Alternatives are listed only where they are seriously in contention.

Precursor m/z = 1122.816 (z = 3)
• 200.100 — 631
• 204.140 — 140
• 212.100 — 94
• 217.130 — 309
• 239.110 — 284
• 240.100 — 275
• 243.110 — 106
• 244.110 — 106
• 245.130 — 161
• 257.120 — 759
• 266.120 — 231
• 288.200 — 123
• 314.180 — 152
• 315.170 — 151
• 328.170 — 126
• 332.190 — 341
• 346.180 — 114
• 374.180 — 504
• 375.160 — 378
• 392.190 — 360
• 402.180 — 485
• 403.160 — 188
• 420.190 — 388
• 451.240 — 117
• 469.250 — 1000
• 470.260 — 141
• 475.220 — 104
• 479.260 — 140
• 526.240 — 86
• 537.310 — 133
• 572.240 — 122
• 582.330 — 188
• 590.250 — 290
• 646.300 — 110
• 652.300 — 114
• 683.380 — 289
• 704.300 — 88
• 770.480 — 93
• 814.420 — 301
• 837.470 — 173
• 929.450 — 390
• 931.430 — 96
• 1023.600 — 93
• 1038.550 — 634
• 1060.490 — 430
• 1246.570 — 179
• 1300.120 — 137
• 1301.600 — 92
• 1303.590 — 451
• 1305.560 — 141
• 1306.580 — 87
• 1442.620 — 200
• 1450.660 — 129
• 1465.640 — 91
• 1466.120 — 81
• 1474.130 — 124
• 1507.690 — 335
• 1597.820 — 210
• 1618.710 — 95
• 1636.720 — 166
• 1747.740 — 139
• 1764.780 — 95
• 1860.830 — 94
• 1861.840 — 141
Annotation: y4 = 469.250, b3 = 257.120, b2 = 200.100, b4-H2O = 402.180, y11 = 1303.590, y9 = 1060.490, y8 = 929.450, b4 = 420.190, a4 = 392.190, y3 = 332.190, y13 = 1507.690, y7 = 814.420, y6 = 683.380, b3-H2O = 239.110, b3-NH3 = 240.100, y5 = 582.330, b4-NH3 = 403.160, y10 = 1246.570, y14 = 1636.720, int. PF = 245.130, y3-H2O = 314.180, y3-NH3 = 315.170, y15-NH3 = 1747.740, y12 = 1450.660, int. MTI-H2O = 328.170, y25++ = 1474.130, y4-H2O = 451.240, int. MTI = 346.180, y11++ = 652.300, b6-H2O = 646.300, int. GW = 244.110, int. PFTE = 475.220, y15 = 1764.780, y14-H2O = 1618.710
What it could be:
1) QAGYPFTEDM[+15.9949]NGFQQEGFGWMDMTIHQGK | near certain, 99%
Calculated mass: 3365.4216 Da; Share of listed intensity explained: 64%; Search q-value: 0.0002; Observed mass: 3365.426 Da; Residues the ladder does not order: Q1-A2, P5-Q14, Q27-K29

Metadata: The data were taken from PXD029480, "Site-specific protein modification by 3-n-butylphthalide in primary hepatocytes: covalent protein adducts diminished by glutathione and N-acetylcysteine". Source species: Rattus norvegicus. The study compares the hepatotoxicity of 3-n-butylphthalide and its major metabolites in primary human and rat hepatocytes, and maps covalent protein adducts formed by the reactive metabolite 3-OH-NBP. It also tests whether glutathione or N-acetylcysteine reduces these adducts. The single deposited run appears to be a control sample from rat hepatocytes. Protease for the digest: trypsin. Tandem mass spectra were obtained on Q Exactive HF-X.